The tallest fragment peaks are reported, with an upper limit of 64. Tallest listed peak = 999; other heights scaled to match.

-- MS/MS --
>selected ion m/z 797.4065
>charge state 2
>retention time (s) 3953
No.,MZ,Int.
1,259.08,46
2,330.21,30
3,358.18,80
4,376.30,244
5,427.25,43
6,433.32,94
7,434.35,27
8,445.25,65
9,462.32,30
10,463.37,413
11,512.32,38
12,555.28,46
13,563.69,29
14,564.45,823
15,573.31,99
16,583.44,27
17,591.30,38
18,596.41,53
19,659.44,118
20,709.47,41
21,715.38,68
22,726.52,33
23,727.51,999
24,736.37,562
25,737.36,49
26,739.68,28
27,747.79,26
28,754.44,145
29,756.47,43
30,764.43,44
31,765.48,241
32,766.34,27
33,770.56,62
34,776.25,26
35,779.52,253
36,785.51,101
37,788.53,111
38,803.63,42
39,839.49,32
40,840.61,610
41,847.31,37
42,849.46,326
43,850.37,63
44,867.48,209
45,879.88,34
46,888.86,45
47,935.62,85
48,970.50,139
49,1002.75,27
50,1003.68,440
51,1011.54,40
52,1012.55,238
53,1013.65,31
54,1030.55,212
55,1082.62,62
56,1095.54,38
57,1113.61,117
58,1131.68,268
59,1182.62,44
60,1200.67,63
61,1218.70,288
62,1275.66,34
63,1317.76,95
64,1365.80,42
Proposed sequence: EM[+15.9949]VSQYLYTSK[+229.1629]
Reliability: 99%
Next best: none found
Modified residues: oxidation on M2 and a TMT 6/10/11-plex tag on K11 | Chemical formula: C68[13C]4H113N14[15N]O23S | Error: +1.6 ppm | Share of listed intensity explained: 75% | Backbone bonds with an ion: 8 of 10 | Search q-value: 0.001 | From protein: Protein diaphanous homolog 1 (DIAPH1, O60610) | Protein positions: 123-133 | Measured neutral mass: 1592.798 Da
Fragment matches: y(4) (727.51) | y(3) (564.45) | y(5) (840.61) | b(6)-H2O (736.37) | y(6) (1003.68) | y(2) (463.37) | b(7)-H2O (849.46) | y(8) (1218.70) | y(7) (1131.68) | b(3) or y(1) (376.30) | b(8)-H2O (1012.55) | b(8) (1030.55) | b(7) (867.48) | b(6) (754.44) | y(9)²⁺ (659.44) | b(9)-H2O (1113.61) | p-H2O²⁺ (788.53) | b(5)-H2O (573.31) | y(9) (1317.76) | b(3)-H2O (358.18) | b(4)-H2O (445.25) | b(2)-H2O (259.08) | y(4)-H2O (709.47) | b(5) (591.30) | a(7) (839.49)

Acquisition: The sample under study is from Homo sapiens. Recorded for this sample: run type: fraction series; strain: Jurkat; material: cells; health: T-cell acute lymphoblastic leukemia cell line; time: 4 hours; tmt channels: vehicle (DMSO) x3, ALV1 1 µM, ALV2 1 µM; fraction: 18. The proteins had been digested by trypsin. Spectra were acquired by CID fragmentation; the instrument was Orbitrap Fusion Lumos. Low-resolution MS/MS; allow 0.5 m/z on fragment masses.